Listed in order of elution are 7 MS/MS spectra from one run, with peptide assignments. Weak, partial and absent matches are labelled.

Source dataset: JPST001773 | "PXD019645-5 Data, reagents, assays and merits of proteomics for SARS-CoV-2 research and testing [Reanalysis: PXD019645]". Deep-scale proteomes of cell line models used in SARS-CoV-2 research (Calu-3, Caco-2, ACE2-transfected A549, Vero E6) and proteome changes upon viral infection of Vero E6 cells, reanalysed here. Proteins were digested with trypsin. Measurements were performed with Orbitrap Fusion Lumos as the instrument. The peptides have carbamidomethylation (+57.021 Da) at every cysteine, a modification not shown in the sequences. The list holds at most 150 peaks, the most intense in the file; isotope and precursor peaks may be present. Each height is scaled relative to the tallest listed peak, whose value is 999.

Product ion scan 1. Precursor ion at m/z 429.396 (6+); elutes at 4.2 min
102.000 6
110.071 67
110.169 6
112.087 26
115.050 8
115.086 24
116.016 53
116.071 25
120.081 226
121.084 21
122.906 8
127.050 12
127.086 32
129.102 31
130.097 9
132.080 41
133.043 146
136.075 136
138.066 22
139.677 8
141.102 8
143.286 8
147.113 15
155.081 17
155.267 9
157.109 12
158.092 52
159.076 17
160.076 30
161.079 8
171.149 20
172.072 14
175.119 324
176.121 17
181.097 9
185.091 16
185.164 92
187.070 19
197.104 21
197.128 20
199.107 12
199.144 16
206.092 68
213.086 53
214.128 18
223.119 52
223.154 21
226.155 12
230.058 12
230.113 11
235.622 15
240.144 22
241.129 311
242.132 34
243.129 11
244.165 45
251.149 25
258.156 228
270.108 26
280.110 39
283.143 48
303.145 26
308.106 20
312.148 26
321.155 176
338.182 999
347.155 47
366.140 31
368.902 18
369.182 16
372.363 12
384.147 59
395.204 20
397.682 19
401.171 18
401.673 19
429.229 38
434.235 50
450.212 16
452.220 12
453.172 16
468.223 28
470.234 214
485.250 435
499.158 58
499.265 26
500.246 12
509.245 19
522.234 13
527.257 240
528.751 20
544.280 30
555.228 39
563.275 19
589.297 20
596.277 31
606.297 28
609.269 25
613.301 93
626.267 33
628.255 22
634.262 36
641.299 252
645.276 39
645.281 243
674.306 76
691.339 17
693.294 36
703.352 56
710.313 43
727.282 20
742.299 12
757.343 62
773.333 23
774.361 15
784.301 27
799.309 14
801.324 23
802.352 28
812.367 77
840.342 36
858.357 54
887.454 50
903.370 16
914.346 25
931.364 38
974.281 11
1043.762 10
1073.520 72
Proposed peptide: unassigned

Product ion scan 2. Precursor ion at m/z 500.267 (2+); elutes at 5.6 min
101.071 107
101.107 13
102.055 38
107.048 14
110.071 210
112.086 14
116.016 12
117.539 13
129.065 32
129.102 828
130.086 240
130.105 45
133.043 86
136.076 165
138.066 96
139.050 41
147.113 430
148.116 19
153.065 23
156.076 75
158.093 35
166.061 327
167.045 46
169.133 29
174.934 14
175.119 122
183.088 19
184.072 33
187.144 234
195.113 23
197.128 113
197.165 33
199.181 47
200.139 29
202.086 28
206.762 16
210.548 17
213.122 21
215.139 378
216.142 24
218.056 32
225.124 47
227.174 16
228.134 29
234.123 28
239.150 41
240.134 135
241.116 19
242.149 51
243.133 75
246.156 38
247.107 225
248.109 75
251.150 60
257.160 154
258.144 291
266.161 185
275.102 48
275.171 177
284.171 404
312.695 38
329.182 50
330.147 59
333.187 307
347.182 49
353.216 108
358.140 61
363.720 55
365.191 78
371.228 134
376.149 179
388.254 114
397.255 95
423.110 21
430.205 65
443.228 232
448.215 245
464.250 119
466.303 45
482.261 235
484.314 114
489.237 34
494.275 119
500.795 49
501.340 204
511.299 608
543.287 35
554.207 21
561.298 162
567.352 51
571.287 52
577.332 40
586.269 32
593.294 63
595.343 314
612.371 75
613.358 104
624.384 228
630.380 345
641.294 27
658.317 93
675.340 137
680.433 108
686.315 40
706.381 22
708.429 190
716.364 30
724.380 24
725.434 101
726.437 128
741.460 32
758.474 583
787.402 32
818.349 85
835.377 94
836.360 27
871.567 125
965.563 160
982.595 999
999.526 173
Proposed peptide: [-17.0265]-QYTVHLQK (55%); another sequence or form (45%)
Peak assignments:
  129.102 y1-H2O
  147.113 y1
  258.144 y2-NH3
  130.086 y1-NH3
  624.384 y5
  247.107 a2
  110.071 immonium H
  376.149 b3
  275.171 y2
  999.526 p
  136.076 immonium Y
  257.160 y2-H2O
  371.228 y3-NH3
  388.254 y3
  101.071 immonium Q
  725.434 y6
  248.109 a2 13C
  358.140 b3-H2O
  275.102 b2
  130.105 y1-H2O 13C
  312.695 y5++
  148.116 y1 13C
  101.107 immonium K

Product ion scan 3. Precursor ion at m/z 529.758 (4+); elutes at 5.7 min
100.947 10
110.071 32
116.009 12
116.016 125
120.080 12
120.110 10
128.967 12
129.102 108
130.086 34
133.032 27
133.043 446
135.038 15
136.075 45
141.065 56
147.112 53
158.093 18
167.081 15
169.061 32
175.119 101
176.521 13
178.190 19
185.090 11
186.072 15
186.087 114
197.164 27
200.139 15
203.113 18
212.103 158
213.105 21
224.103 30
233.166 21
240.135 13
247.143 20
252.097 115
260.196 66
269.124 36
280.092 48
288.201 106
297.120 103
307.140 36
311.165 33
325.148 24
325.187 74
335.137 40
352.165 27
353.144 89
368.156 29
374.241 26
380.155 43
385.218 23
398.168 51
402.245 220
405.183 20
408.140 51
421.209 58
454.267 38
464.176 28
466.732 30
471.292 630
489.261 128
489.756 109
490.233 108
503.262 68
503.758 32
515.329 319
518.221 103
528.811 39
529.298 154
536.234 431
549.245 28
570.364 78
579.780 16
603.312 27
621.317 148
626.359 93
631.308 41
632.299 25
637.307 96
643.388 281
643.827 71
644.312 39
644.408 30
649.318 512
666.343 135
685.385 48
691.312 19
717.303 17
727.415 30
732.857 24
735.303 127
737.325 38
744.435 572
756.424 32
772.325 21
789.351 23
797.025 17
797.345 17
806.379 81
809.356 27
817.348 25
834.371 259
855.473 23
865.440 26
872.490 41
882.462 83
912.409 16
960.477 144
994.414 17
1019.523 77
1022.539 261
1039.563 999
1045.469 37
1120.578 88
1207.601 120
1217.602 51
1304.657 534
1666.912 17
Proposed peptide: unassigned

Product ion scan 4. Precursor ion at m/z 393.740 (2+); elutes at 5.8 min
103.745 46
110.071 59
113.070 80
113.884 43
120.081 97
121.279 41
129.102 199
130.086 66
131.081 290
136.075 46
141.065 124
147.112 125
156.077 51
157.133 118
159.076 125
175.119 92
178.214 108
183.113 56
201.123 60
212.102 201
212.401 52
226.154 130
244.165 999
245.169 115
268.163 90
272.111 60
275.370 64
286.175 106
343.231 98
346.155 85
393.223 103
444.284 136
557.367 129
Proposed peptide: no peptide assigned

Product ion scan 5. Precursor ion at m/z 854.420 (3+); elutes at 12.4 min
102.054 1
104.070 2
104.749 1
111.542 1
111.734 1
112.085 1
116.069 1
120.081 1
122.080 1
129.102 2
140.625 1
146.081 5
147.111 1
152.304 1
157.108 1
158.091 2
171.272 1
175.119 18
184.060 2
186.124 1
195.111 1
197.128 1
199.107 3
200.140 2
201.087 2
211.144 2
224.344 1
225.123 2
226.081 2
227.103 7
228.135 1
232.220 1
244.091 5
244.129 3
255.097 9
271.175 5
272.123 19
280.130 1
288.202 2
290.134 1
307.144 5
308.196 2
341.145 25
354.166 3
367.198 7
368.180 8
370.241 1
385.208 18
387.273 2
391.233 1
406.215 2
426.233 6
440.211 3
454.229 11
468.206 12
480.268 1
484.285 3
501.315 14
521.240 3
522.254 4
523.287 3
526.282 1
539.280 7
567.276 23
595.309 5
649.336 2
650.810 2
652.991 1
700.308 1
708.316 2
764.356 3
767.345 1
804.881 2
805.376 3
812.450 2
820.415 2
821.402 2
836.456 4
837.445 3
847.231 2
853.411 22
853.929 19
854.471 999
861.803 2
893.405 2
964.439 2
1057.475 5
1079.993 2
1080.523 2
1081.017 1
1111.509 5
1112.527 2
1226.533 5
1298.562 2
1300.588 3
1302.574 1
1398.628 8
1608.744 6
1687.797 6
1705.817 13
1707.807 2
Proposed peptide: unknown

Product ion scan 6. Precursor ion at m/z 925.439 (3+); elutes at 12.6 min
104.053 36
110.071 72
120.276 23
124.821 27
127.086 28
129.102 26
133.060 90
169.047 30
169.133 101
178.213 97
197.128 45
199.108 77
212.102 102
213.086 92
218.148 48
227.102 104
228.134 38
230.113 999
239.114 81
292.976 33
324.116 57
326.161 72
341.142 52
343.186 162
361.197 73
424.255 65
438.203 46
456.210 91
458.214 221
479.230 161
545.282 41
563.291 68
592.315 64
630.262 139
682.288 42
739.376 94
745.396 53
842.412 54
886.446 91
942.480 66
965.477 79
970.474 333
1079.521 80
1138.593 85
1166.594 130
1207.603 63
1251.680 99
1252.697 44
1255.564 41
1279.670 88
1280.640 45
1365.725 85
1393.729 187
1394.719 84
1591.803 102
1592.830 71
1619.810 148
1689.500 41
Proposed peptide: unassigned

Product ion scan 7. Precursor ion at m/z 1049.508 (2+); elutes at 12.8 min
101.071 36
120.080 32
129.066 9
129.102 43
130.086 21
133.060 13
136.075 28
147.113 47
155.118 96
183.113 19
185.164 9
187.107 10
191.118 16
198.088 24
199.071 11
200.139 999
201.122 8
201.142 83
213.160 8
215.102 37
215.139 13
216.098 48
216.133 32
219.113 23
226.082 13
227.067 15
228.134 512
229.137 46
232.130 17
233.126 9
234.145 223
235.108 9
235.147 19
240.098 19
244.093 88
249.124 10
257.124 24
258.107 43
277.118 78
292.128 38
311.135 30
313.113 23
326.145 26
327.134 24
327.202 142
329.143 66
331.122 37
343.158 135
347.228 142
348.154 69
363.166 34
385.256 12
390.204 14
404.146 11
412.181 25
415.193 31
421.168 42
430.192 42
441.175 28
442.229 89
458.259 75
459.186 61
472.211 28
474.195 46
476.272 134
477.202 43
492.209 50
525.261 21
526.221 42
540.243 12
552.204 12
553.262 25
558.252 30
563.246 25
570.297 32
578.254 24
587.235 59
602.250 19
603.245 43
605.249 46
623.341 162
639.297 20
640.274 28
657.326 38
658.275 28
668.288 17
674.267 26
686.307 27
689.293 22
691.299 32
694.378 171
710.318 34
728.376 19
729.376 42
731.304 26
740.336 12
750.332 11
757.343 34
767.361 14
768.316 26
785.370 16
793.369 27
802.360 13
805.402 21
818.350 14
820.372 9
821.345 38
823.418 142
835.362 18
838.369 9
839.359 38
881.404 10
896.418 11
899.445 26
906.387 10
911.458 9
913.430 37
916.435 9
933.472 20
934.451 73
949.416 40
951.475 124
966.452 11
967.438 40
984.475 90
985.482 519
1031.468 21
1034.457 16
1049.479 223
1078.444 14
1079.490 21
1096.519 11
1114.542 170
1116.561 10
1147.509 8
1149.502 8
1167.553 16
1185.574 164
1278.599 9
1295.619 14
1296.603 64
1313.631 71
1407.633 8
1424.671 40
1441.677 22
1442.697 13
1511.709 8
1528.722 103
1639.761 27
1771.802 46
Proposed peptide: none found